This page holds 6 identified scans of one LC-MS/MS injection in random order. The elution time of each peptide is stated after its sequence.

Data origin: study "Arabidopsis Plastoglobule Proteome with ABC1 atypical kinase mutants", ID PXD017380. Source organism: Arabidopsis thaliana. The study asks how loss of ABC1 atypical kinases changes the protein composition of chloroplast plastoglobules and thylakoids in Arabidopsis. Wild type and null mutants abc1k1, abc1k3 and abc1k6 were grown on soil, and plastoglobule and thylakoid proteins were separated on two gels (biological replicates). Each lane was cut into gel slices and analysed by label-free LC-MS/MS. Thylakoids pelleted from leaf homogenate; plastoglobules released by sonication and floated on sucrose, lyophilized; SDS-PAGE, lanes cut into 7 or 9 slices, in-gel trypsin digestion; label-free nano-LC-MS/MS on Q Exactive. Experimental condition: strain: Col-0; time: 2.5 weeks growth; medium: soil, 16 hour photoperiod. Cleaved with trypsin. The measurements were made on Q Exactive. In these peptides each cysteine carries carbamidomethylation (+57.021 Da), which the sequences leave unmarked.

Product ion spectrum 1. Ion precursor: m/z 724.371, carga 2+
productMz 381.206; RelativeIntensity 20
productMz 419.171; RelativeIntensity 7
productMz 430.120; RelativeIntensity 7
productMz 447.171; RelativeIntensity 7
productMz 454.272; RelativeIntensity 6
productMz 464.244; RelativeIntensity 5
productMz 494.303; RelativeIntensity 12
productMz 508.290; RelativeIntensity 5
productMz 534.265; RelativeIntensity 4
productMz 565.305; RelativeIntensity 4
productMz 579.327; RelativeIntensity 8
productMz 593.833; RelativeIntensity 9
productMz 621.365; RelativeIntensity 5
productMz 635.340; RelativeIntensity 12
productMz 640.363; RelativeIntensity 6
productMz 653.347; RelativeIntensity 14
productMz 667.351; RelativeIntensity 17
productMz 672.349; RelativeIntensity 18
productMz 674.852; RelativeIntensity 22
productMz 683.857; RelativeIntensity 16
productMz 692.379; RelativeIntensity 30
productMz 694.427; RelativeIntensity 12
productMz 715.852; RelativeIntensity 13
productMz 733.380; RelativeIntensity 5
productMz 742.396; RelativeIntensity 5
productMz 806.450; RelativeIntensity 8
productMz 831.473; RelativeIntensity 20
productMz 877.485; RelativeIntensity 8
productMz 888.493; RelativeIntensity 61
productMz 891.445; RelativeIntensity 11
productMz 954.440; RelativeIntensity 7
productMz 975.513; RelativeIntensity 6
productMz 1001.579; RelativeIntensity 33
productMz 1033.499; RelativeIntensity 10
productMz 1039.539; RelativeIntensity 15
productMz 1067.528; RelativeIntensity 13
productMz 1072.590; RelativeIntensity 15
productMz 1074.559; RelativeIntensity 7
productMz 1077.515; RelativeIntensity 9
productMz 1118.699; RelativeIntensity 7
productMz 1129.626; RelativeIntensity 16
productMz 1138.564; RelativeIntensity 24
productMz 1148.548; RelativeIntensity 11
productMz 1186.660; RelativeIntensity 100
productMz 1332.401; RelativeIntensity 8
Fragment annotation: 381.206 y3 +AYK | 494.303 y4 +L | 694.427 y6 +SL | 831.473 y7 +H | 888.493 y8 +G | 1001.579 y9 +L | 1129.626 y11 +GA | 1186.660 y12 +G | 593.833 y12++ | 667.351 y13++ +M[+15.9949] | 447.171 b5 | 954.440 b10 | 1067.528 b11 +L | 534.265 b11++ | 1138.564 b12 +A | 419.171 a5 | 1039.539 a11 | 715.852 p-NH3++
Candidate: NM[+15.9949]GGALGHSLLAYK - very high
Retention time: 29.4 min

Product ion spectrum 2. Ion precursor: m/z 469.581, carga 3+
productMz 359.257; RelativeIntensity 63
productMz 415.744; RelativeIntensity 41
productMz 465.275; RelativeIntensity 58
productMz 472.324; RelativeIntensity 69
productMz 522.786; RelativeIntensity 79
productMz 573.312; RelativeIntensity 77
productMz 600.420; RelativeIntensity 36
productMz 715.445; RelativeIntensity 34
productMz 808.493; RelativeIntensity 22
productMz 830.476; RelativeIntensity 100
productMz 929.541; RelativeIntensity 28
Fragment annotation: 472.324 y4 | 600.420 y5 +K | 715.445 y6 +D | 830.476 y7 +D | 415.744 y7++ | 929.541 y8 +V | 465.275 y8++ | 522.786 y9++ +D | 573.312 y10++ +T
Candidate: NFTDVDDKIIAR - very high
Retention time: 29.9 min

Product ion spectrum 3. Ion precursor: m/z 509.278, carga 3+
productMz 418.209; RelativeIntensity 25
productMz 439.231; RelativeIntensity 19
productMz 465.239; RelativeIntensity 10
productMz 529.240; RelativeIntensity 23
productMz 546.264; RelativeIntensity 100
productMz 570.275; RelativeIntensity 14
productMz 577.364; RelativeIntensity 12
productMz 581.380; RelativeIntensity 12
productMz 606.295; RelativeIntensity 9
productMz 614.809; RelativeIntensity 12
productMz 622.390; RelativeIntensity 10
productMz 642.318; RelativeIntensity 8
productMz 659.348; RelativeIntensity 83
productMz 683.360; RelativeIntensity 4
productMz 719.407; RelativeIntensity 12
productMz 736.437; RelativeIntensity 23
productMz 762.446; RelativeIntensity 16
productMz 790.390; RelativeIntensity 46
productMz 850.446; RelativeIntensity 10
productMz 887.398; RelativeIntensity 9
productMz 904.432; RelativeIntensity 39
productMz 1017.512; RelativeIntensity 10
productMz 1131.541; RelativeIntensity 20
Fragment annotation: 418.209 y3 +DQR | 546.264 y4 +Q | 659.348 y5 +L | 790.390 y6 +M | 904.432 y7 +N | 1017.512 y8 +L | 614.809 y10++ +PN | 622.390 b6 | 736.437 b7 +N | 529.240 y4-NH3 | 642.318 y5-NH3 | 887.398 y7-NH3 | 606.295 y10-NH3++ | 719.407 b7-NH3 | 850.446 b8-NH3 | 439.231 int PNLN | 570.275 int PNLNM | 683.360 int PNLNML
Candidate: LLAPNLNMLQDQR - very high
Retention time: 35.8 min

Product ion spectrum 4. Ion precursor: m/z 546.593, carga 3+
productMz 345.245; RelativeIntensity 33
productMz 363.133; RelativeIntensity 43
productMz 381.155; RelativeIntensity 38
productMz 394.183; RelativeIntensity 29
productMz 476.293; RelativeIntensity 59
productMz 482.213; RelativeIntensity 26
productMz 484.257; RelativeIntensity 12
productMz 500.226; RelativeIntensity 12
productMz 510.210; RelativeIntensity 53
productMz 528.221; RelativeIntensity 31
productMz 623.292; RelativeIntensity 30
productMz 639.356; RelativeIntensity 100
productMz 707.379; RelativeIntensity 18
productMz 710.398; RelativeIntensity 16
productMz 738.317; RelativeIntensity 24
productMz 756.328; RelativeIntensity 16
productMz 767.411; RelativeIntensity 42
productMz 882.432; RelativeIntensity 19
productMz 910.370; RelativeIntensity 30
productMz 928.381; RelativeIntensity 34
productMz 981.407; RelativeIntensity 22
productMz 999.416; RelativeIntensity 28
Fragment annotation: 345.245 y3 +VVK | 476.293 y4 +M | 639.356 y5 +Y | 710.398 y6 +A | 767.411 y7 +G | 882.432 y8 +D | 381.155 b3 +ENH | 528.221 b4 +F | 756.328 b6 +LD | 928.381 b8 +DG | 999.416 b9 +A | 510.210 b4-H2O | 623.292 b5-H2O | 738.317 b6-H2O | 910.370 b8-H2O | 981.407 b9-H2O | 500.226 a4 | 394.183 int YMV
Candidate: ENHFLDDGAYMVVK - very high
Retention time: 33.4 min

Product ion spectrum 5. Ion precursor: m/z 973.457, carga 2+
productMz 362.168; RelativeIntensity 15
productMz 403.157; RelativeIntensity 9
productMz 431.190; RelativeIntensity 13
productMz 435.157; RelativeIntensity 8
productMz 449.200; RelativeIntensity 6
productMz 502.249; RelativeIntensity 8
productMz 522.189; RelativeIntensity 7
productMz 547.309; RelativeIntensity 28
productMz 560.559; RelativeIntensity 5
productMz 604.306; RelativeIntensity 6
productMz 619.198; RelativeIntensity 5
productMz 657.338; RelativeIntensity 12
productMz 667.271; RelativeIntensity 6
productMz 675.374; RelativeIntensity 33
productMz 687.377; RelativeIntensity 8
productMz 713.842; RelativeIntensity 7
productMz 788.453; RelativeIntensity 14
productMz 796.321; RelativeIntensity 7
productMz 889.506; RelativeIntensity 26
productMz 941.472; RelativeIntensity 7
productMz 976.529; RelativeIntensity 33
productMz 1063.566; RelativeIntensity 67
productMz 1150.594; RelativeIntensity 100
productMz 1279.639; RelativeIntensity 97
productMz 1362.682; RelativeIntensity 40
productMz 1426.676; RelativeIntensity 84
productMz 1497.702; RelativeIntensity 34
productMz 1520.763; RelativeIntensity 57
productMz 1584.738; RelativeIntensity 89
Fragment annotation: 547.309 y5 | 675.374 y6 +Q | 788.453 y7 +I | 889.506 y8 +T | 976.529 y9 +S | 1063.566 y10 +S | 1150.594 y11 +S | 1279.639 y12 +E | 1426.676 y13 +M[+15.9949] | 713.842 y13++ | 1497.702 y14 +A | 1584.738 y15 +S | 362.168 b3 +DFV | 449.200 b4 +S | 667.271 b6 +AM[+15.9949] | 796.321 b7 +E | 1362.682 y13-CH4SO | 431.190 b4-H2O | 435.157 int SAM[+15.9949]E
Candidate: DFVSAM[+15.9949]ESSSTIQSEIAK - very high
Retention time: 33.4 min

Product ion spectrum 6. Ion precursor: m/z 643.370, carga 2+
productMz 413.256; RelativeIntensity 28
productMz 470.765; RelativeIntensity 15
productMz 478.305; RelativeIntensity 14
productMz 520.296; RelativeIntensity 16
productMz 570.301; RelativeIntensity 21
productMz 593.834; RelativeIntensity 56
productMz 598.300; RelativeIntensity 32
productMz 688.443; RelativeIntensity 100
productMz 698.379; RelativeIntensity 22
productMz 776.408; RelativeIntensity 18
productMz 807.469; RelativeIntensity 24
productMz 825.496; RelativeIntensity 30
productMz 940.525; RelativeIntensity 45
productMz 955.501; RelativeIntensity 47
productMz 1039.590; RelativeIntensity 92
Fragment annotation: 478.305 y4 | 688.443 y6 +PI | 825.496 y7 +H | 413.256 y7++ | 940.525 y8 +D | 470.765 y8++ | 1039.590 y9 +V | 520.296 y9++ | 593.834 y10++ +F | 598.300 b5 | 955.501 b8 +PIF | 570.301 a5
Candidate: VFVDHPIFLAK - very high
Retention time: 32.6 min